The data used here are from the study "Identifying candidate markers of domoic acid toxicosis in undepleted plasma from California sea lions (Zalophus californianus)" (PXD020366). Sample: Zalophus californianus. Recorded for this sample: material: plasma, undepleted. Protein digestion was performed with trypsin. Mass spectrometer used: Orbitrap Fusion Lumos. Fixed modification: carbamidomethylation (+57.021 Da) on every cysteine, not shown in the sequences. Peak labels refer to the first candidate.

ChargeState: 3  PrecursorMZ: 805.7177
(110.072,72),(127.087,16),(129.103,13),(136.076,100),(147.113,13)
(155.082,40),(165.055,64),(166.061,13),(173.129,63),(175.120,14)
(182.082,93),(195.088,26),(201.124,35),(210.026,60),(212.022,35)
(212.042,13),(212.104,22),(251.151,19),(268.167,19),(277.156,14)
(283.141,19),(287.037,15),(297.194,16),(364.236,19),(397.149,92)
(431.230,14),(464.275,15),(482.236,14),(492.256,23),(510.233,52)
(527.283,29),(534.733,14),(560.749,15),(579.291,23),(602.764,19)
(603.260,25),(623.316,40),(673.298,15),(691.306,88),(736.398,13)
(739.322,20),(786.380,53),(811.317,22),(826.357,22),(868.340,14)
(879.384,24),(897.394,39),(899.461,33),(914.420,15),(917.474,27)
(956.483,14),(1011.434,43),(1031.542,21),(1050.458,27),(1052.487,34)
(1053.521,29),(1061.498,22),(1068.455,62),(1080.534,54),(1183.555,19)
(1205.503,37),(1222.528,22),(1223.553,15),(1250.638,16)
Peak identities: 110.072 (imm(H)) | 127.087 (GP-CO internal) | 136.076 (imm(Y)) | 155.082 (GP internal) | 173.129 (a2) | 182.082 (y1) | 195.088 (HG internal) | 201.124 (b2) | 212.104 (GPG internal) | 251.151 (IH internal) | 268.167 (LGP internal) | 277.156 (y2-H2O) | 364.236 (LIH internal) | 397.149 (HGSD internal) | 431.230 (PGLY internal) | 492.256 (b5) | 534.733 (b11^2) | 579.291 (b6) | 602.764 (b13-H2O^2) | 603.260 (b13-NH3^2) | 673.298 (y6-H2O) | 691.306 (y6) | 739.322 (b7) | 786.380 (y7-H2O) | 826.357 (b8) | 879.384 (b9-H2O) | 897.394 (b9) | 899.461 (y8-H2O) | 917.474 (y8) | 1011.434 (b10) | 1052.487 (b21-NH3^2) | 1068.455 (b11) | 1080.534 (y9) | 1205.503 (b13-NH3) | 1222.528 (b13) | 1250.638 (y11)
Potential peptides:
#1 SLGPHSCSANGPGLYLIHGSDLY, 99%
Theoretical neutral mass: 2414.1325 Da
Precursor mass error: -0.5 ppm
Backbone bonds with an ion: 14 of 22
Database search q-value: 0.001
Protein's organism: Zalophus californianus
Measured neutral mass: 2414.131 Da
Cleavage: one end was not made by the enzyme